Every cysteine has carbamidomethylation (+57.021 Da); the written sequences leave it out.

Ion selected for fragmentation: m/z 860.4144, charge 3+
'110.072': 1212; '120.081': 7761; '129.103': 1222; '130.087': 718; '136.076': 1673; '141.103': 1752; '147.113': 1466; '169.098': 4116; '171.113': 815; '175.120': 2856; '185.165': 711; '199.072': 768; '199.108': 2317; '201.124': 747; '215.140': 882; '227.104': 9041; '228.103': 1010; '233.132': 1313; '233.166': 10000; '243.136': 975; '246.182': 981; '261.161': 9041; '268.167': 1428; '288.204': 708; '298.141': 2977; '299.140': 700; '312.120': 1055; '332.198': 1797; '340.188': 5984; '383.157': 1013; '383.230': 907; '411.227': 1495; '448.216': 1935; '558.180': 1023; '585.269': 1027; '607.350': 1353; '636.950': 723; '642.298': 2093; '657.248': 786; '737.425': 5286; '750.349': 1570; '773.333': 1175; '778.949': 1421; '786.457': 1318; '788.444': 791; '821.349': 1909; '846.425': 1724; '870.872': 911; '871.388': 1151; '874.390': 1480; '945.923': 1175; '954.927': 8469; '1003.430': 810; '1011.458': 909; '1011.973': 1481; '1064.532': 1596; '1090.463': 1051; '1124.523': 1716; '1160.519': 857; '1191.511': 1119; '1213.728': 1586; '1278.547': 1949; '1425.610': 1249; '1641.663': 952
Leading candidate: FLAPELPAVSEFSTSETMGHSADR
P(correct): 99%
Mods: none | Cleavages seen: 14 of 23 | From protein: Trifunctional enzyme subunit beta, mitochondrial (HADHB, P55084) | Location: 206-229
Ion assignments: y_1 (175.120) | y_4 (448.216) | y_6 (642.298) | y_7 (773.333) | y_8 (874.390) | y_9 (1003.430) | y_10 (1090.463) | y_11 (1191.511) | y_12 (1278.547) | y_13 (1425.610) | y_15++ (821.349) | y_18++ (954.927) | y_21++ (1124.523) | b_2 (261.161) | b_3 (332.198) | y_18-H2O++ (945.923) | a_2 (233.166) | AP-CO internal (141.103) | AP internal (169.098) | AV internal (171.113) | PE-CO internal (199.108) | EL-CO internal (215.140) | PE internal (227.104) | EL internal (243.136) | PAV internal (268.167) | APE internal (298.141) | PEL internal (340.188) | LAPE internal (411.227) | PELPAV internal (607.350) | H immonium (110.072) | F immonium (120.081)

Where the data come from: organism=Homo sapiens. Sample details: method: Q Exactive, LC-MS/MS. Spectra were acquired by HCD fragmentation.